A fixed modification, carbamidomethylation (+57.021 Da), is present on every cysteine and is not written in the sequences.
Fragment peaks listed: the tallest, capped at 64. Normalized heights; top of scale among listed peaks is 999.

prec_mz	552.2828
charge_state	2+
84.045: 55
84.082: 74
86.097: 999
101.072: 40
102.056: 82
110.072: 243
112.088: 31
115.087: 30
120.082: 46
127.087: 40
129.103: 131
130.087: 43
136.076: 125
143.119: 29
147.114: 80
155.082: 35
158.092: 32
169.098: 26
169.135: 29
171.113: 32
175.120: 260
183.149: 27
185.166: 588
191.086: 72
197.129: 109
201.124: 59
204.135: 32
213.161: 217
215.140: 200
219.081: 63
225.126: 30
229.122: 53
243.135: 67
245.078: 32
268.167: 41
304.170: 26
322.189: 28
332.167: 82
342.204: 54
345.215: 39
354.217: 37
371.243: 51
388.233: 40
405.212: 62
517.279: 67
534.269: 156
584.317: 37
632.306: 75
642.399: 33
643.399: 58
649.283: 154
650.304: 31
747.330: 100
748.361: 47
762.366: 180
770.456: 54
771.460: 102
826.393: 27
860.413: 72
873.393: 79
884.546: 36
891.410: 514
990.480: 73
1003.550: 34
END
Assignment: LVEIDETER
Est. probability: 99%
Chemical formula: C46H78N12O19 | Calculated monoisotopic mass: 1102.5506 Da | Mass error: +0.4 ppm | Explained intensity: 58% | Cleavages seen: 6 of 8 | Protein: Phosphate import ATP-binding protein PstB (pstB, A0ABY3Z2T0) | Residues: 231-239 | Organism: Streptomyces rimosus
Ion assignments:
imm(E-H2O) 84.045
imm(L/I) 86.097
imm(E) 102.056
imm(R-NH3) 112.088
y1-NH3 158.092
y1 175.120
a2 185.166
b2 213.161
internal-EI-CO 215.140
internal-EI-H2O 225.126
internal-EI 243.135
internal-DE 245.078
b3 342.204
y3 405.212
y5 649.283
y6 762.366
y7-H2O 873.393
y7 891.410
y8 990.480

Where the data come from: The sample was prepared from Streptomyces rimosus subsp. rimosus. Experimental condition: material: cells. Protease used: trypsin. Acquired on Q Exactive HF. Charge deconvolution was applied to those fragments whose charge was readable.